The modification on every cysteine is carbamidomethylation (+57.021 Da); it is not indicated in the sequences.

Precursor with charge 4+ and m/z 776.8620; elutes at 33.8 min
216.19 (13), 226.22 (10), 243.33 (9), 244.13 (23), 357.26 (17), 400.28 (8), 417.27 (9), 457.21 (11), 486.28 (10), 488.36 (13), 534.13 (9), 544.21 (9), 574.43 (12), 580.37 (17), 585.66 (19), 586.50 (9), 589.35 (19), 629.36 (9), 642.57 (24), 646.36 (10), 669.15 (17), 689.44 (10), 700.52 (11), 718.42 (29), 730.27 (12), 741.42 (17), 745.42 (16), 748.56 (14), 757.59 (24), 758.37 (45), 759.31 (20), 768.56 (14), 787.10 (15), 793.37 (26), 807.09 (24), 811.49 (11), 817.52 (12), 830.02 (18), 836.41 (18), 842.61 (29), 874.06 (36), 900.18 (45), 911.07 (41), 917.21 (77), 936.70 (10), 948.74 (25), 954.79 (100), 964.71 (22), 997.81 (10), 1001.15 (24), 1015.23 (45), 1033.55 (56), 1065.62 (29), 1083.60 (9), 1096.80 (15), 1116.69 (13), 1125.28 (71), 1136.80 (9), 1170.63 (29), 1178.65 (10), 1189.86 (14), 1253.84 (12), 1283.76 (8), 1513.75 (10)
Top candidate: NELELEKGYTEDAVDDLHDTVETAQNR, 99%
PTMs: none
Explained intensity: 64%
Bonds covered: 22 of 26
Precursor neutral mass: 3103.419 Da
Peak identities:
417.27: y(3)
488.36: y(4)
589.35: y(5)
718.42: y(6)
817.52: y(7)
1033.55: y(9)
1170.63: y(10)
1283.76: y(11)
642.57: y(11)++
1513.75: y(13)
757.59: y(13)++
807.09: y(14)++
842.61: y(15)++
900.18: y(16)++
964.71: y(17)++
1015.23: y(18)++
1096.80: y(19)++
1125.28: y(20)++
793.37: y(21)+++
1253.84: y(22)++
836.41: y(22)+++
874.06: y(23)+++
917.21: y(24)+++
954.79: y(25)+++
997.81: y(26)+++
244.13: b(2)
357.26: b(3)
486.28: b(4)
457.21: b(8)++
400.28: y(3)-NH3
748.56: y(13)-H2O++
226.22: b(2)-H2O
216.19: a(2)

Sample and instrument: Experimental condition: run type: fraction series; organism: Candidatus Nanohaloarchaeum antarcticus with Halorubrum lacusprofundi (enrichment co-culture); material: cells (whole cell protein extract); extract: SDS-PAGE gel slice, in-gel trypsin digest; fraction: gel slice 175-315 kDa. The protease here was trypsin. The experiment used Orbitrap Fusion Lumos as its mass spectrometer. Fragment m/z values are accurate only to about 0.5.